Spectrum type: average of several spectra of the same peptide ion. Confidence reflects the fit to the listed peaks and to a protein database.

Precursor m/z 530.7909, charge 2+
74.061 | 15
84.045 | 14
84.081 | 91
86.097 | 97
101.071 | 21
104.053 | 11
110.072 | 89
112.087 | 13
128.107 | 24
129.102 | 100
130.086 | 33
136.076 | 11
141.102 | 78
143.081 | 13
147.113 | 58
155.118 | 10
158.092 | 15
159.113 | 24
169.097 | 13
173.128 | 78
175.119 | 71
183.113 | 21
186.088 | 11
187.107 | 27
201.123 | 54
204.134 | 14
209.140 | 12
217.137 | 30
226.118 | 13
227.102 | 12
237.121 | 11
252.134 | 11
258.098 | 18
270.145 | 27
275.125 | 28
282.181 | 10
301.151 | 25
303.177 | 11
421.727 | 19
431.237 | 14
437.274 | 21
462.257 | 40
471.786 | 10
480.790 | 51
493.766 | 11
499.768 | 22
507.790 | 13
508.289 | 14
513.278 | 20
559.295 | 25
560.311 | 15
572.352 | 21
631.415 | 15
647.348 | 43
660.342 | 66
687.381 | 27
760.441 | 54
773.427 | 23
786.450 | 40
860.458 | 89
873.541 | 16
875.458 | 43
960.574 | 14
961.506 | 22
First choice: VTSLTQQQR, probability 0.99
Elemental formula: C43H77N15O16
Theoretical neutral mass: 1059.5673 Da
Intensity explained: 35%
From protein: Flagellar regulator flk (flk, P15286)
Position in protein: 44-52
Order taken from the database: none
Annotated peaks: imm T = 74.061; imm Q-17 = 84.045; imm L/I = 86.097; imm Q = 101.071; imm R-17 = 112.087; y1-17 = 158.092; a2 = 173.128; y1 = 175.119; b2-18 = 183.113; b2 = 201.123; b3-18 = 270.145; y2 = 303.177; y7-18^2 = 421.727; y3 = 431.237; y4 = 559.295; y5 = 660.342; y6 = 773.427; y7 = 860.458; y8 = 961.506

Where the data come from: The origin of the sample is Escherichia coli. Precursor fragmentation: HCD.